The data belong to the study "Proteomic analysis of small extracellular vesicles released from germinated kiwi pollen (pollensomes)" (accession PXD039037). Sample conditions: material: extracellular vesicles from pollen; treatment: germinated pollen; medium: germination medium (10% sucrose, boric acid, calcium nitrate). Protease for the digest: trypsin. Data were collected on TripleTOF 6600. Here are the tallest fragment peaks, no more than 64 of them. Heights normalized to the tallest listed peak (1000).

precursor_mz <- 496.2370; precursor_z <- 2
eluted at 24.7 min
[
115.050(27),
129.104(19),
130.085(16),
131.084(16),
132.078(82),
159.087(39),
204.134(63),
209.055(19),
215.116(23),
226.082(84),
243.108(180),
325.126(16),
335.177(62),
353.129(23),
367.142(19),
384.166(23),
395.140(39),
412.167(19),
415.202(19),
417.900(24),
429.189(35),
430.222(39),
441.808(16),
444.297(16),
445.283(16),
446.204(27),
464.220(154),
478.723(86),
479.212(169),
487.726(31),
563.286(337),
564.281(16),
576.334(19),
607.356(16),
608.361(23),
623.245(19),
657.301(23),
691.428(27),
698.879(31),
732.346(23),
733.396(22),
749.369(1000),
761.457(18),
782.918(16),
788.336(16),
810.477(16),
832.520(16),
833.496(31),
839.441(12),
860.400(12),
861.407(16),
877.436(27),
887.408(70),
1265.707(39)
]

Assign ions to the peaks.
y(2) 204.13
y(3) 335.18
y(4) 464.22
y(5) 563.29
y(6) 749.37
y(7) 877.44
b(2) 243.11
b(3) 429.19
b(5) 657.30
b(6) 788.34
y(1)-H2O 129.10
y(1)-NH3 130.09
y(4)-H2O 446.20
y(6)-NH3 732.35
y(7)-NH3 860.40
b(2)-NH3 226.08
b(3)-NH3 412.17
a(2) 215.12
p-NH3++ 487.73
int. WVE 415.20

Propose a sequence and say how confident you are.
NQWVEMGK
Certainty: confident, 99%

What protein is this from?
phenylalanine--tRNA ligase (CEY00_Acc07328, A0A2R6RBW3), residues 108 to 115; the same sequence is also encoded elsewhere (other genes: 1).

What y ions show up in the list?
y2, y3, y4, y5, y6 and y7.

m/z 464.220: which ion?
The signal at m/z 464.220 is annotated y(4): the last 4 residues (EMGK), charge 1+.

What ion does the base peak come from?
The peak at m/z 749.369 is y(6): the last 6 residues (WVEMGK), charge 1+.